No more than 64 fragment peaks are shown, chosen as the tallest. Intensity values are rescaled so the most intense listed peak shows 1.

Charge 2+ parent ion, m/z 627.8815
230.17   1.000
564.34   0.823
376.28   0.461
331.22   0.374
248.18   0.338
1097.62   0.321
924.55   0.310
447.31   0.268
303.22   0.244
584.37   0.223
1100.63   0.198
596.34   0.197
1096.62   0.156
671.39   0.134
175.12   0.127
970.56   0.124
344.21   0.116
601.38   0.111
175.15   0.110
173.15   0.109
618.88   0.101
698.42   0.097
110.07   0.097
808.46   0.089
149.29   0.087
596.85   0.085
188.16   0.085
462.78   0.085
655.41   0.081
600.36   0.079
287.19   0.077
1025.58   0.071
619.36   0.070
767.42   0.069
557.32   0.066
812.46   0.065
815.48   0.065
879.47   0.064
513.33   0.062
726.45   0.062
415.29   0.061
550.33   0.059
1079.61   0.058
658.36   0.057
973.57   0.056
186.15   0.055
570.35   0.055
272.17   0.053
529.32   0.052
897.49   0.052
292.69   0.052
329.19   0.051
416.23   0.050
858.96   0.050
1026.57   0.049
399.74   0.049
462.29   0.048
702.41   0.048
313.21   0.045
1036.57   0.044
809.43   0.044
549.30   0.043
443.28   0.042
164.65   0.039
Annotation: 376.28 (y1 +K[TMT6plex]) | 447.31 (y2 +A) | 584.37 (y3 +H) | 655.41 (y4 +A) | 726.45 (y5 +A) | 924.55 (y7 +PT) | 462.78 (y7^2+) | 331.22 (b1 +[TMT6plex]-T) | 529.32 (b3 +PT) | 600.36 (b4 +A) | 671.39 (b5 +A) | 808.46 (b6 +H) | 879.47 (b7 +A) | 303.22 (a1) | 618.88 (prec-H2O^2+) | 619.36 (prec-NH3^2+) | 110.07 (imm. H) | 230.17 (whole tag)
Candidate peptides:
1. [TMT6plex]-TPTAAHAK[TMT6plex] (prob. 0.99)
Formula: C50[13C]8H97N13[15N]2O15
Error: -1.1 ppm
Explained intensity: 45%
Bonds covered: 6 of 7
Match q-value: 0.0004
Neutral mass: 1253.748 Da
Order not fixed by the main ion series: P2-T3

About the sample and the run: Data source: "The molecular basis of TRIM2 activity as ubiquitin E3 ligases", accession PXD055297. The study covers Homo sapiens and Mus musculus. Sample details: method: TMT isobaric labelling, high pH reversed-phase fractionation, nanoLC-MS/MS DDA; fraction: fraction 11. Protease for the digest: trypsin. Ions fragmented via HCD.